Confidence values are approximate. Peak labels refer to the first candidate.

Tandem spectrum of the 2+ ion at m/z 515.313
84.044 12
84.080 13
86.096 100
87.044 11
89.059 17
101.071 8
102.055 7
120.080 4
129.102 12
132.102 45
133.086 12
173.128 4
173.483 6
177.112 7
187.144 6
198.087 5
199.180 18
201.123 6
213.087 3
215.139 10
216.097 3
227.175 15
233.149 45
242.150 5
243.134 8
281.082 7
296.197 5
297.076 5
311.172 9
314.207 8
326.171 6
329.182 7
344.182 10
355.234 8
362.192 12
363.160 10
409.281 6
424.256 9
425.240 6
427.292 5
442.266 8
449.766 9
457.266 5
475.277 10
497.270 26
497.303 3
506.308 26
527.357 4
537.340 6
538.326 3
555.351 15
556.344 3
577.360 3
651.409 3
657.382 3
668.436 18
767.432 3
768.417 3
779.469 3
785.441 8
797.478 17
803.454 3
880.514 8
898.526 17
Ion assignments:
ion	m/z
E-H2O immonium	84.044
L/I immonium	86.096
Q immonium	101.071
E immonium	102.055
y1	132.102
internal-SL-CO	173.128
internal-QS-H2O	198.087
a2	199.180
internal-SL	201.123
y2-H2O	215.139
internal-QS	216.097
b2	227.175
y2	233.149
internal-LQ	242.150
internal-LE	243.134
internal-SLL-H2O	296.197
internal-LQS-H2O	311.172
internal-SLL	314.207
internal-LQS	329.182
y3-H2O	344.182
b3	355.234
y3	362.192
b4-H2O	424.256
b4-NH3	425.240
b4	442.266
y4-H2O	457.266
y4	475.277
prec-H2O^2	506.308
a5	527.357
b5-H2O	537.340
b5-NH3	538.326
b5	555.351
b6-NH3	651.409
y6-H2O	657.382
b6	668.436
b7-H2O	779.469
y7-H2O	785.441
b7	797.478
y7	803.454
b8-H2O	880.514
b8	898.526
Call: ILQSLLETL - 99%
Mods: none
Calculated monoisotopic mass: 1028.6118 Da
Backbone bonds with an ion: 7 of 8
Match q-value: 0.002
Order taken from the database: none

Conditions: Species of origin: Homo sapiens. Sample conditions: run type: fraction series; strain: SK-N-MC expressing HLA-A*02:01; material: cells; health: Ewing sarcoma; treatment: interferon gamma; dose: 100 IU/mL; time: 24 h; extract: HLA class I peptides (bb7.2 immunoprecipitation); fraction: 9. The peptides went into the measurement without being digested by a protease. The instrument was Orbitrap Fusion, and the fragmentation method was HCD.